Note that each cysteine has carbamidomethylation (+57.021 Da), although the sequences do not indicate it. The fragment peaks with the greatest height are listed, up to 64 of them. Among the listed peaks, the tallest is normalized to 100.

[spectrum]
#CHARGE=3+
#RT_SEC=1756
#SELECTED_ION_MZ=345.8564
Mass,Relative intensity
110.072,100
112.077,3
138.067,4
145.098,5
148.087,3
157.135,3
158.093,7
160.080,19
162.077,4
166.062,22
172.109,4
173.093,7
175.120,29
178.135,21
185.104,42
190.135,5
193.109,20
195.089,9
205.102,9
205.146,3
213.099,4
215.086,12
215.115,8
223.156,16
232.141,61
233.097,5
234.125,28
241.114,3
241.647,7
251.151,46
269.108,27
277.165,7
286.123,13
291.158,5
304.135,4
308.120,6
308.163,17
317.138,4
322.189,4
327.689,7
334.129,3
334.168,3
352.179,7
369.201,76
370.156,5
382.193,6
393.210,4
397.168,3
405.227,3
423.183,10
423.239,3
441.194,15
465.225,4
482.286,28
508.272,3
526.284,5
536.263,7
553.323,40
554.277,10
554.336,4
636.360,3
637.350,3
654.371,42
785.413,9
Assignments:
y1 +R 175.120
y2 +G 232.141
y3 +H 369.201
y3(2+) 185.104
y4 +L 482.286
y4(2+) 241.647
y5 +A 553.323
y5(2+) 277.165
y6 +T 654.371
y6(2+) 327.689
y7 +M 785.413
y7(2+) 393.210
y8(3+) +H 308.163
b2 +LH 251.151
b3 +M 382.193
b5 +TA 554.277
y1-17 158.093
y2-17 215.115
y6-18 636.360
y6-17 637.350
b4-18 465.225
b5-18 536.263
a2 223.156
a5 526.284
int. TA-28 145.098
int. TA 173.093
int. HG 195.089
int. MT-28 205.102
int. MT-18 215.086
int. MT 233.097
int. HM-28 241.114
int. HM 269.108
int. MTA-18 286.123
int. MTA 304.135
int. ALH 322.189
int. HMT 370.156
int. TALH 423.239
int. HMTA 441.194
imm H 110.072
Candidates:
  LHMTALHGR - very high
Molecular formula: C44H74N16O11S
Error: +2.9 ppm
Matched intensity: 78%
Cleavages seen: 8 of 8
Source protein: Serine/threonine-protein phosphatase 6 regulatory ankyrin repeat subunit A (ANKRD28, O15084)
Residues: 310-318
Taxon: Homo sapiens
Residues the ladder does not order: none

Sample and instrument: The biological material was derived from Homo sapiens. Which fragmentation method? HCD.